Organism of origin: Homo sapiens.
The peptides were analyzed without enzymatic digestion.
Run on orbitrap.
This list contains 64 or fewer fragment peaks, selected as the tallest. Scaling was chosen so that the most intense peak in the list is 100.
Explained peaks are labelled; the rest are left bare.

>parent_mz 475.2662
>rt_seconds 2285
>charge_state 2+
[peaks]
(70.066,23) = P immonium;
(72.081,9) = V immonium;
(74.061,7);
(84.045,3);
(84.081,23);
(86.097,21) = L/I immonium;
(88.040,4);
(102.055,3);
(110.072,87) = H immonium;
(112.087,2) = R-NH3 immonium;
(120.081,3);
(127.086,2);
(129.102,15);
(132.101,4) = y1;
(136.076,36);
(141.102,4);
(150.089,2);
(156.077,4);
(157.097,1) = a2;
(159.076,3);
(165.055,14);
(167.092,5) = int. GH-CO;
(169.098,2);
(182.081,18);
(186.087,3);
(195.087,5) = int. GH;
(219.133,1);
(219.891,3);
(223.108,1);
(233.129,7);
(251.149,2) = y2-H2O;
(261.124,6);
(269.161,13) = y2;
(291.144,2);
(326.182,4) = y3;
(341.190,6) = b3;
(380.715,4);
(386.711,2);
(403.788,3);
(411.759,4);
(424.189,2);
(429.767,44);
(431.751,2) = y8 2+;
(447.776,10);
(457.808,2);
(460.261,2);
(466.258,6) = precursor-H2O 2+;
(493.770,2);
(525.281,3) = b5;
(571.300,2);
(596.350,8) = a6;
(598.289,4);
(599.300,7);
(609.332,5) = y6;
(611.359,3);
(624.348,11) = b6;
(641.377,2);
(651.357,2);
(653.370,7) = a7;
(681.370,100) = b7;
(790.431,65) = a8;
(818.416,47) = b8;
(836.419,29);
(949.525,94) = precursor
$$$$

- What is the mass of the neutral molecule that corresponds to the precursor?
  That works out to 948.518 Da: (m/z − 1.00728) × 2.

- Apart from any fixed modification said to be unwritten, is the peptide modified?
  Negative.

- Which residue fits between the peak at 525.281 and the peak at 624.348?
  They sit 99.067 apart, and that matches valine (V) (residue mass 99.068).

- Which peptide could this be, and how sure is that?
  SPRPSVGHI (firm, 99%)

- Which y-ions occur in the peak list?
  y1, y2, y3, y6 and y8.

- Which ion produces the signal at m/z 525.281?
  m/z 525.281: b5, the first 5 residues (SPRPS), charge 1+.

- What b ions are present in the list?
  b3, b5, b6, b7 and b8.

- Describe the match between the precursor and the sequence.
  The calculated value is m/z 475.2643, and the resulting error is +3.9 ppm.